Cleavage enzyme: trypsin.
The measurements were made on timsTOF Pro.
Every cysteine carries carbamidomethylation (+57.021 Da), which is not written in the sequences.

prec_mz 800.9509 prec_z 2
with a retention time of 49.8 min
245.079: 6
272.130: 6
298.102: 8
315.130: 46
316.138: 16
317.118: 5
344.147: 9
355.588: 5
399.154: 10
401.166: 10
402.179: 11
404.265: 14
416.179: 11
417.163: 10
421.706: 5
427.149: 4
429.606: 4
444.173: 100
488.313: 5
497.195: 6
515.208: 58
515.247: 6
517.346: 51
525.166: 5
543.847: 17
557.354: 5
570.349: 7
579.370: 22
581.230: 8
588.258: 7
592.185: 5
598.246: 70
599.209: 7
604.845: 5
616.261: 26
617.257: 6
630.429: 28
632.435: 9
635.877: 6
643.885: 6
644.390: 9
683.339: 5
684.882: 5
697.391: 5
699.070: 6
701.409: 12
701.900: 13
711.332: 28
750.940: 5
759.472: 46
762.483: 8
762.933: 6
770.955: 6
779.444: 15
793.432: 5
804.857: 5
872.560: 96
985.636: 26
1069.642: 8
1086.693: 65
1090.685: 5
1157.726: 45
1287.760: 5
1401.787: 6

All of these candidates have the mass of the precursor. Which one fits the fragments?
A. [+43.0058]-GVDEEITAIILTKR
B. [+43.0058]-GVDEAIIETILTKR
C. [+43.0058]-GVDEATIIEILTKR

C, namely [+43.0058]-GVDEATIIEILTKR.

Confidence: probable
Fragment ions:
- 404.265: y3 +TKR
- 517.346: y4 +L
- 630.429: y5 +I
- 759.472: y6 +E
- 872.560: y7 +I
- 985.636: y8 +I
- 1086.693: y9 +T
- 543.847: y9++
- 1157.726: y10 +A
- 579.370: y10++
- 643.885: y11++ +E
- 1401.787: y12 +D
- 701.409: y12++
- 750.940: y13++ +V
- 315.130: b3 +[+43.0058]-GVD
- 444.173: b4 +E
- 515.208: b5 +A
- 616.261: b6 +T
- 1069.642: y9-NH3
- 497.195: b5-H2O
- 598.246: b6-H2O
- 711.332: b7-H2O
- 416.179: a4
- 588.258: a6
- 245.079: internal DE
- 344.147: internal VDE
- 417.163: internal DEAT
- 644.390: y11++ M+1